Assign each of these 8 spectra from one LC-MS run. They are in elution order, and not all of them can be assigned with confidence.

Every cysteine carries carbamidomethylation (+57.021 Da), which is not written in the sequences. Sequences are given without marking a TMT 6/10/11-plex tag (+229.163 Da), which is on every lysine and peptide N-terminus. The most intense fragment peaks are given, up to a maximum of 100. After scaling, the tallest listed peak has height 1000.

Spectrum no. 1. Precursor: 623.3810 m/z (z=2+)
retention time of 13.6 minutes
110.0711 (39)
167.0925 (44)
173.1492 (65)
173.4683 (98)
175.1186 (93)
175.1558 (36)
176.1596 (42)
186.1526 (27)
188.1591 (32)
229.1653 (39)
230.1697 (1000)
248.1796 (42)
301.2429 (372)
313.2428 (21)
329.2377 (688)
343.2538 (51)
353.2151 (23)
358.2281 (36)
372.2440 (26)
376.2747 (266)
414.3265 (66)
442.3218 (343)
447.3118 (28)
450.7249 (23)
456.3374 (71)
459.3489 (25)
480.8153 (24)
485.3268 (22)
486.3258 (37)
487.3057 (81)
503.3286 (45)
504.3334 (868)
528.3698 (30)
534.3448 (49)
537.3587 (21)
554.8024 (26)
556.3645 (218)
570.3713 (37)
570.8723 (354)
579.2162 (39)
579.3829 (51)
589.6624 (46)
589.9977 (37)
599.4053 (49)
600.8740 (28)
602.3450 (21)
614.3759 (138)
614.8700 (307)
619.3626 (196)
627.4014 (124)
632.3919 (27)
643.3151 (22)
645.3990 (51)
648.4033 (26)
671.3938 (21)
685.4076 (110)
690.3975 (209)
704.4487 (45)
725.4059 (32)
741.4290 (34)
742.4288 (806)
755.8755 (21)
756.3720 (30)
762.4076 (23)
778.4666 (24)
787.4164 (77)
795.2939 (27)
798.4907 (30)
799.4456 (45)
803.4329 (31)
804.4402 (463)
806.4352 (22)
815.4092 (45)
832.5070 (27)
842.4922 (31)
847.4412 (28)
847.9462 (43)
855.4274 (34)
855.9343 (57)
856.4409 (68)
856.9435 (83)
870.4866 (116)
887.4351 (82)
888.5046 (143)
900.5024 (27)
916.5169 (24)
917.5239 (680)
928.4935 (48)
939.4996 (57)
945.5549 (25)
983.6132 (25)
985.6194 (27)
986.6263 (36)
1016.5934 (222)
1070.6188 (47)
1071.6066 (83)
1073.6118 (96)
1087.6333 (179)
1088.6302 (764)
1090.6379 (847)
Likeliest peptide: VINADQK
Match probability: 95%
Calculated mass: 1244.7494 Da
Peaks accounted for:
230.17,tag ion
301.24,a1
329.24,b1
376.27,y1
414.33,a2
442.32,b2
486.33,y2-H2O
487.31,y2-NH3
504.33,y2
528.37,a3
556.36,b3
599.41,a4
614.38,precursor-H2O++
614.87,precursor-NH3++
619.36,y3
627.40,b4
690.40,y4
725.41,b5-NH3
742.43,b5
787.42,y5-NH3
804.44,y5
842.49,a6
870.49,b6
900.50,y6-NH3
917.52,y6

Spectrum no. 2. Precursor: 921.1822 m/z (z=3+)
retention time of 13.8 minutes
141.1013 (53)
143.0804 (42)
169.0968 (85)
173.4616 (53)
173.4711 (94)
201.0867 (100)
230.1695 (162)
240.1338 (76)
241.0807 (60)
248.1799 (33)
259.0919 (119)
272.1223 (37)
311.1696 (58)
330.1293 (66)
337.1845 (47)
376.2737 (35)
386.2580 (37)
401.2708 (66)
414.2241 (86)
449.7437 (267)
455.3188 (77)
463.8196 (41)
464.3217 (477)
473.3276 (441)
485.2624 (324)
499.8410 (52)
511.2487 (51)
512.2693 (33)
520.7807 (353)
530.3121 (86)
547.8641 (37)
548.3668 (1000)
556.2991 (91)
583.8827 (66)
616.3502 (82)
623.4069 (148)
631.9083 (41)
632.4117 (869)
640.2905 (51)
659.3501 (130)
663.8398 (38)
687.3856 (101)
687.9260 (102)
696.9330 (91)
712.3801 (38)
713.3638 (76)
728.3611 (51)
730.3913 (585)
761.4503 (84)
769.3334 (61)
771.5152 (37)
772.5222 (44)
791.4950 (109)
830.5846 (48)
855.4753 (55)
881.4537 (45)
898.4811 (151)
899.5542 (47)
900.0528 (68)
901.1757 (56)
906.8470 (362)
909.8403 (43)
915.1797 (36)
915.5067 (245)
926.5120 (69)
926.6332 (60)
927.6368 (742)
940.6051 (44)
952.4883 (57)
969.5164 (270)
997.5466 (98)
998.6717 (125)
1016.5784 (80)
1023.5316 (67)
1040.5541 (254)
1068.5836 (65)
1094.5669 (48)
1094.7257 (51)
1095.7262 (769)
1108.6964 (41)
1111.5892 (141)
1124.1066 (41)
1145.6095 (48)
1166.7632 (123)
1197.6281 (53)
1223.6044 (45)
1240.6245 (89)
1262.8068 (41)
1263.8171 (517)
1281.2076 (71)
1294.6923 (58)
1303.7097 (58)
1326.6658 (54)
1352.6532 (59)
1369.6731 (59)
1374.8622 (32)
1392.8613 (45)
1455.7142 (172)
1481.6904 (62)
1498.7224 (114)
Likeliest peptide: unidentified

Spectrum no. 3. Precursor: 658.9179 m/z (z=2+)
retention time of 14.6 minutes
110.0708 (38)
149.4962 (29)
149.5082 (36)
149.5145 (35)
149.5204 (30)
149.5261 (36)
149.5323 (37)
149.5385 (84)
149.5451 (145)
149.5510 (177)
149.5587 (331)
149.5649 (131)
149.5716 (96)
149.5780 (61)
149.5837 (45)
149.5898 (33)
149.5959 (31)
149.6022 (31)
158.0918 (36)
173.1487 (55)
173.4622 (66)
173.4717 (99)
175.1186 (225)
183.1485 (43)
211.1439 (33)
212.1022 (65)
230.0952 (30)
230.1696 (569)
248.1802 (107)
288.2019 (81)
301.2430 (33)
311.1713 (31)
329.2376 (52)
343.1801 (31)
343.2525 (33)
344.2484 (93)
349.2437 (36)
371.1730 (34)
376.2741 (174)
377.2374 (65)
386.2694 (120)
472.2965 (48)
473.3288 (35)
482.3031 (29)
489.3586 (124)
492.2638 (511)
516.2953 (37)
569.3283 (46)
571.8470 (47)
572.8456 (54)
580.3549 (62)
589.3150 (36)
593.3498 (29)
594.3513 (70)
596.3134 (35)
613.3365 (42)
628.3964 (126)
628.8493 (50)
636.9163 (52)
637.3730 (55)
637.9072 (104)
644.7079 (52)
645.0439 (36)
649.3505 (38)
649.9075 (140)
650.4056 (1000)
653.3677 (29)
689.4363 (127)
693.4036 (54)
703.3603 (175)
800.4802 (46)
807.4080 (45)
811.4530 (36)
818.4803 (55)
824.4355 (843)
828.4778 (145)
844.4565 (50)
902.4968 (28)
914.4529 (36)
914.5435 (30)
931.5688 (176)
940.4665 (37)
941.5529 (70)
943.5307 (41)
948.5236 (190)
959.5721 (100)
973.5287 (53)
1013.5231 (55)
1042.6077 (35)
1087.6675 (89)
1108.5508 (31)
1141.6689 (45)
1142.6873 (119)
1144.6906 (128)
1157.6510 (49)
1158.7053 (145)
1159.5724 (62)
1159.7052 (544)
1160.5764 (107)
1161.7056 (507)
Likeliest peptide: RLEAELK
Match probability: 40%
Peaks accounted for:
230.17,tag ion
376.27,y1
386.27,b1
489.36,y2
628.40,b3
649.91,precursor-H2O++
650.41,precursor-NH3++
689.44,y4
800.48,y5-H2O
811.45,b5-NH3
818.48,y5
828.48,b5
914.54,y6-NH3
931.57,y6
941.55,b6

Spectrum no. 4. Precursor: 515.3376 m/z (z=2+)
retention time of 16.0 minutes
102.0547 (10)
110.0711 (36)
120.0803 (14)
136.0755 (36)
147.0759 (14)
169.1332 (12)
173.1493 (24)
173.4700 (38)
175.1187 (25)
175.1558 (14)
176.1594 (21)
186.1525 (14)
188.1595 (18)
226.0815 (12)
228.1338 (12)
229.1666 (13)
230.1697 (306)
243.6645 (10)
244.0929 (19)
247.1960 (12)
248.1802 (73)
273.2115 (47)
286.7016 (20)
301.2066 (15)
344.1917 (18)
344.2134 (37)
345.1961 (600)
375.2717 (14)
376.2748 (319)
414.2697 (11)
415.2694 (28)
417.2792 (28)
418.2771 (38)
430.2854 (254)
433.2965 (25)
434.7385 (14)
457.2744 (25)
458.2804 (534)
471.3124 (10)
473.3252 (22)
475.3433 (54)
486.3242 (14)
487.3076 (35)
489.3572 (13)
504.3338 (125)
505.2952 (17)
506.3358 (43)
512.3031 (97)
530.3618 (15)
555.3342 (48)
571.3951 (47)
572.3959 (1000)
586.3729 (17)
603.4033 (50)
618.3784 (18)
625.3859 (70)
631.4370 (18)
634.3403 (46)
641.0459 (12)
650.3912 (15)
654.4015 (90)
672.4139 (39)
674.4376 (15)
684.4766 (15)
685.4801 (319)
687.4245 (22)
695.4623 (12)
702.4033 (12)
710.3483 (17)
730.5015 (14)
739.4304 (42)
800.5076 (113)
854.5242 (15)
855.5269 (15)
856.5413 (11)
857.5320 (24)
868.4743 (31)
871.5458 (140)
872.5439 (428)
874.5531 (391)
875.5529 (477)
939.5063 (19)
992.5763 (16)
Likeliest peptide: no reliable match

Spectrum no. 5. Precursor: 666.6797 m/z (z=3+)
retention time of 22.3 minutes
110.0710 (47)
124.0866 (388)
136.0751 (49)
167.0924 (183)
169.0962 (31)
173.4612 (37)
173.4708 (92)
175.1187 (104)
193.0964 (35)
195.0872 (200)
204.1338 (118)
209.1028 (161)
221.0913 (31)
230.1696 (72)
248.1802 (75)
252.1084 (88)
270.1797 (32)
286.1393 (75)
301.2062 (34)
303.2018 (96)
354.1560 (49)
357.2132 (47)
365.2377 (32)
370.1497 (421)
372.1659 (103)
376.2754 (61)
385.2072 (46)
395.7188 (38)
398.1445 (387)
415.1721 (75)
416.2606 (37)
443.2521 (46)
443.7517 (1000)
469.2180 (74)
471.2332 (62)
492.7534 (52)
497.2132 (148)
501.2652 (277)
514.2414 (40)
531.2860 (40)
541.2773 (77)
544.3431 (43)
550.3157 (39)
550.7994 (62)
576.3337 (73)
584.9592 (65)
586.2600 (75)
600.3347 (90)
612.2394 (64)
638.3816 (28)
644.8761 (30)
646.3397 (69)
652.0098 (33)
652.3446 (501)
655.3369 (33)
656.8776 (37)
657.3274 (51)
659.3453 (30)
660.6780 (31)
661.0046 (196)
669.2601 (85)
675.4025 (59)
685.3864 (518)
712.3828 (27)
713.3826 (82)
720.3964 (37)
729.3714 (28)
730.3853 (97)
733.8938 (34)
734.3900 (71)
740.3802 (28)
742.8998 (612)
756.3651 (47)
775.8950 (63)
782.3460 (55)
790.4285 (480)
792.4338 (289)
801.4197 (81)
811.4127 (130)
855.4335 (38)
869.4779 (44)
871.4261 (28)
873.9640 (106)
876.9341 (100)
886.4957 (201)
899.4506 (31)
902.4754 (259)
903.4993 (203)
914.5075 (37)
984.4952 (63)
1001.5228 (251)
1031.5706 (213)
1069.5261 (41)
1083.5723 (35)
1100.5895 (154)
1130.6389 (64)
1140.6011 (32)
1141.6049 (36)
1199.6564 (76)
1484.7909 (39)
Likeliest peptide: not identified

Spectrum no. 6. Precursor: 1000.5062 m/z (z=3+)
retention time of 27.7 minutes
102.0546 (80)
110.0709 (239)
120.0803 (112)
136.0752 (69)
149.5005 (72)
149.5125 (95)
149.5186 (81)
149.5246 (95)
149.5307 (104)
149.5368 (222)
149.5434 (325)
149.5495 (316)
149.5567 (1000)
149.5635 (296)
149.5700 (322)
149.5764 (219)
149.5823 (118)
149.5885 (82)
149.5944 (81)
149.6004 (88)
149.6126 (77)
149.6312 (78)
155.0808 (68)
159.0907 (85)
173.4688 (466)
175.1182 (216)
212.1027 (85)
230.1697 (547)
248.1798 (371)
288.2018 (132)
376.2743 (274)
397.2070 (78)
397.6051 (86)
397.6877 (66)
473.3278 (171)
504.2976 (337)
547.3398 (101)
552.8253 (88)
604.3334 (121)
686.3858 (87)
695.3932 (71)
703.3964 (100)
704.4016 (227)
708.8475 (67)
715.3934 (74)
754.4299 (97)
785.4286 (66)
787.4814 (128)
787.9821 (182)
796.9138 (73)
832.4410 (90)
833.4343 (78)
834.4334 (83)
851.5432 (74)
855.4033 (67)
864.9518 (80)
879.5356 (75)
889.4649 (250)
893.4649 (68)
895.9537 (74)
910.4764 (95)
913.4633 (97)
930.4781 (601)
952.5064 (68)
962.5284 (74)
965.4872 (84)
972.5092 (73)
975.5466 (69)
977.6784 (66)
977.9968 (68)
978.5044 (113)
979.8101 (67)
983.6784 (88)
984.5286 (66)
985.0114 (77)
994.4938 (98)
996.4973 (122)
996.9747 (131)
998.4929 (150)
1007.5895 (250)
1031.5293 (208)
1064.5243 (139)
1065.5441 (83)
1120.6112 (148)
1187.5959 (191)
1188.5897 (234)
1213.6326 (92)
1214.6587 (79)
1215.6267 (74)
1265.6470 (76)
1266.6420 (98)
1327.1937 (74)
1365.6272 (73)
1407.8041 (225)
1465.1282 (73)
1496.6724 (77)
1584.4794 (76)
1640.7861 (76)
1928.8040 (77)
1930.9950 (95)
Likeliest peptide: no confident match
Seems to contain ions of: CTIVEGLPGGPIM(ox)THWAPPFQGTQR, charge 3, m/z 999.17; its peaks: y1 175.12, b3 604.33, b4 703.40, b5 832.44, b6 889.46, y8 930.48, y10 1187.60

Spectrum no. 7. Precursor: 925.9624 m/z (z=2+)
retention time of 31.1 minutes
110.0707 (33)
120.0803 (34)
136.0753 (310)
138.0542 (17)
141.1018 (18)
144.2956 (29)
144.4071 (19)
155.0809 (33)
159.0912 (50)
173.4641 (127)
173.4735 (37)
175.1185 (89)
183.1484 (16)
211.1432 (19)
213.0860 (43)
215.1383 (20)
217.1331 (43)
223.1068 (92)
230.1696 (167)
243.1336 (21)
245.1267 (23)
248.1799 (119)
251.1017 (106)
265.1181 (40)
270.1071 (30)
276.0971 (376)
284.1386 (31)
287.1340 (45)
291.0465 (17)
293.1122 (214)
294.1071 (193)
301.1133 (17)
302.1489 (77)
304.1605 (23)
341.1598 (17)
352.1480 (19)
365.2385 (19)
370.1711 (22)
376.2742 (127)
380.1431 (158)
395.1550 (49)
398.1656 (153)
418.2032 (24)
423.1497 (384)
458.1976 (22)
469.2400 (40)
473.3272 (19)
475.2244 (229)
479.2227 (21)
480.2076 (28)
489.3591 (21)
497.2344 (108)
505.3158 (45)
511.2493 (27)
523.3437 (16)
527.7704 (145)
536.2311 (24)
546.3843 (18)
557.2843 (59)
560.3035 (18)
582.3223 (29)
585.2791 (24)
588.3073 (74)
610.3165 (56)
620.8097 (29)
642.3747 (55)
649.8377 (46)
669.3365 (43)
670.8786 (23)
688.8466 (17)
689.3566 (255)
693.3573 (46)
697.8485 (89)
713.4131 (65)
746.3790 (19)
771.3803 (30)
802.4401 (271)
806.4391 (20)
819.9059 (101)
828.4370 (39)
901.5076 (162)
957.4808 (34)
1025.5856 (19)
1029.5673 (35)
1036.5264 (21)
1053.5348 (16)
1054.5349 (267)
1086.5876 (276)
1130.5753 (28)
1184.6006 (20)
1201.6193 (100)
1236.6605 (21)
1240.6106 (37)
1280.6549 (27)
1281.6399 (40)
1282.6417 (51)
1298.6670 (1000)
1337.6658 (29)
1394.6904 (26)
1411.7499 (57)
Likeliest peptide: no confident match

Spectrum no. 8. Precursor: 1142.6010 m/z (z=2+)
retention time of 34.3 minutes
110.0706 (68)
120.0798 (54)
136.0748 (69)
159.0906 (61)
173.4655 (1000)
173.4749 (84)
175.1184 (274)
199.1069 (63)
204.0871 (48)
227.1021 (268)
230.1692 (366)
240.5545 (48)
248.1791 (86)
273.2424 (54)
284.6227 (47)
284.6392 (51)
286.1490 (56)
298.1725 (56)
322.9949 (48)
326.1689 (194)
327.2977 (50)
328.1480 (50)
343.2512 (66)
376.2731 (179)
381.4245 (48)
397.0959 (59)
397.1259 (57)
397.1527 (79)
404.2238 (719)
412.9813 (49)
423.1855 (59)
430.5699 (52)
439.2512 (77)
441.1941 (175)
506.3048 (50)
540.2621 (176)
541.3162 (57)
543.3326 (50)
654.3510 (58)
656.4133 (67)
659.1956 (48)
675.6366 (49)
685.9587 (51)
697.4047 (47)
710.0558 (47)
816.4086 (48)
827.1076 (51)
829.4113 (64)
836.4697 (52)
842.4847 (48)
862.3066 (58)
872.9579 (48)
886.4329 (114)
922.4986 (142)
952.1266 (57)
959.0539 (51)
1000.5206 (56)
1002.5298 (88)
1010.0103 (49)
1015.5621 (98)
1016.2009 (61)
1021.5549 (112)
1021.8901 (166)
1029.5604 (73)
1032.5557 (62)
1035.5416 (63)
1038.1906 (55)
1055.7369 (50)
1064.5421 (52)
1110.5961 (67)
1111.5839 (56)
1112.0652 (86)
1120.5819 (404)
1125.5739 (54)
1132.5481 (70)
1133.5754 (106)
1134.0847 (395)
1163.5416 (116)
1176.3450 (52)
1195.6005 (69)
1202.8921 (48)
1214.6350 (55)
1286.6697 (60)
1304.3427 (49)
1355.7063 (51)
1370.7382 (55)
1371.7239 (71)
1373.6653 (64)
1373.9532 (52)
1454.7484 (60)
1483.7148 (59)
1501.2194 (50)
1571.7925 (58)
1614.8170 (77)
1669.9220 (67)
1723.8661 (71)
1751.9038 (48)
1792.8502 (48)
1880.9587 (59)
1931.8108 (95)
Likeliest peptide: not identified

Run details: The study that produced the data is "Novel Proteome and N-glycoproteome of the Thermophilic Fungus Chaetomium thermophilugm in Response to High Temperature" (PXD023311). The origin of the sample is Thermochaetoides thermophila. Sample details: strain: CGMCC 3.17990; material: mycelium; medium: CCM medium; time: 3 days growth; temperature: 30, 50 and 55 °C mixed in one TMT set; fraction: 3. The protease used was trypsin. Fragmentation by HCD; spectra measured on Q Exactive Plus.